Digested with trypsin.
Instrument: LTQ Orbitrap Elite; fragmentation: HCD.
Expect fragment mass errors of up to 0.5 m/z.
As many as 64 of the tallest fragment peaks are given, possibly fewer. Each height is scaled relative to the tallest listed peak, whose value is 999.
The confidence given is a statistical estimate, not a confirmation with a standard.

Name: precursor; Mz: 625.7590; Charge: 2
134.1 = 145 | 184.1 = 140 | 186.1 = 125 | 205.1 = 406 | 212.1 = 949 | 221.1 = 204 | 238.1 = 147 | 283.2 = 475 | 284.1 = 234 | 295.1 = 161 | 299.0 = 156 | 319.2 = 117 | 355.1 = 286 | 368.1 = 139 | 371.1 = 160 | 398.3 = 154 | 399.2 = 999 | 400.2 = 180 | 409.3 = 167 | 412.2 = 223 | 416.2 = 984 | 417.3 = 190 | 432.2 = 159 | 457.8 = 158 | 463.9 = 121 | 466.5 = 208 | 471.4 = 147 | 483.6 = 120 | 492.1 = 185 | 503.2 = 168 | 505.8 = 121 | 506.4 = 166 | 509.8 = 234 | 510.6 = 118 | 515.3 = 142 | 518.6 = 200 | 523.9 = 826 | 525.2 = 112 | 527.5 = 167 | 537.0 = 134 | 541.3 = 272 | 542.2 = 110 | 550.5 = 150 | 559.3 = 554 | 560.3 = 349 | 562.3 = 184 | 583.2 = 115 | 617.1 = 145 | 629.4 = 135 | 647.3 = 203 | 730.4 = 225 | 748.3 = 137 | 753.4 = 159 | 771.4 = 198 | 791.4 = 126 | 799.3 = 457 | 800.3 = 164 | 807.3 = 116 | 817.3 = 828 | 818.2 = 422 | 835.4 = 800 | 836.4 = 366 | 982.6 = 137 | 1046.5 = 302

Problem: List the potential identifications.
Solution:
1. FM[Oxidation]HGASTSPNAD, high

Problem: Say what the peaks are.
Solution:
134.1  y_1
205.1  y_2
295.1  b_2
319.2  y_3
399.2  y_4-NH3
400.2  y_4-NH3 13C
416.2  y_4
417.3  y_4 13C
432.2  b_3
503.2  y_5
523.9  b_10++
559.3  b_11++
629.4  b_6-H2O
647.3  b_6
730.4  b_7-H2O
748.3  b_7
817.3  b_8-H2O
818.2  b_8-H2O 13C
835.4  b_8
836.4  b_8 13C
1046.5  b_10

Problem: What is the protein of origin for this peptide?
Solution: Xylose isomerase (xylA, B8I1T2, Ruminiclostridium cellulolyticum), residues 150 to 161.

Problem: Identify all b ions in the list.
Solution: b2, b3, b6, b7, b8, b10 and b11.

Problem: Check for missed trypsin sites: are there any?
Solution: Zero missed sites.